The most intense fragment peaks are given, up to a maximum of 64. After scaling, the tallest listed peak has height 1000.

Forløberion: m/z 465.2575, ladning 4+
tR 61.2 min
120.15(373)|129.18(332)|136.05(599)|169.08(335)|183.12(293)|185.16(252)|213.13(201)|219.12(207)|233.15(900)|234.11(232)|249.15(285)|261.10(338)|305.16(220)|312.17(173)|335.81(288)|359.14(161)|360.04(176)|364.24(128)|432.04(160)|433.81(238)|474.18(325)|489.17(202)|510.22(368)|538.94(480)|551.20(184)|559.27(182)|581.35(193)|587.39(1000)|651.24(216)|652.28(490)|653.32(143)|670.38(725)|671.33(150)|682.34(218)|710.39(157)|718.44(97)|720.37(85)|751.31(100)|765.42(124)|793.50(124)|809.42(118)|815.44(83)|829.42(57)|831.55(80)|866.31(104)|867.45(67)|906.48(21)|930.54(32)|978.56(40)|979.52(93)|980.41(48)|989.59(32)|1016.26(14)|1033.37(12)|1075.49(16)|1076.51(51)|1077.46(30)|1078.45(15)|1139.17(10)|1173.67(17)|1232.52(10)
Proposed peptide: DPVPYLPPLDKLPHEK
Match probability: 99%
Lower-ranked matches: none found
Modified residues: none | Chemical formula: C88H136N20O24 | Precursor mass error: -1.5 ppm | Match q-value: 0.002
Interpreted peaks: 510.22 y4, 751.31 y6, 866.31 y7, 433.81 y7^2, 979.52 y8, 1076.51 y9, 538.94 y9^2, 1173.67 y10, 587.39 y10^2, 213.13 b2, 312.17 b3, 129.18 y1-H2O, 185.16 a2, 136.05 immonium Y, 867.45 y7 M+1, 980.41 y8 M+1, 1077.46 y9 M+1

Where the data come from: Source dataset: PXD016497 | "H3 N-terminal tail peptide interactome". Source organism: Xenopus laevis. Sample details: material: egg extract; extract: biotinylated H3.3 N-terminal tail peptide pull-down, streptavidin beads. The digesting enzyme was trypsin. How were the spectra acquired? On Orbitrap Fusion, using HCD. Expect fragment mass errors of up to 0.5 m/z.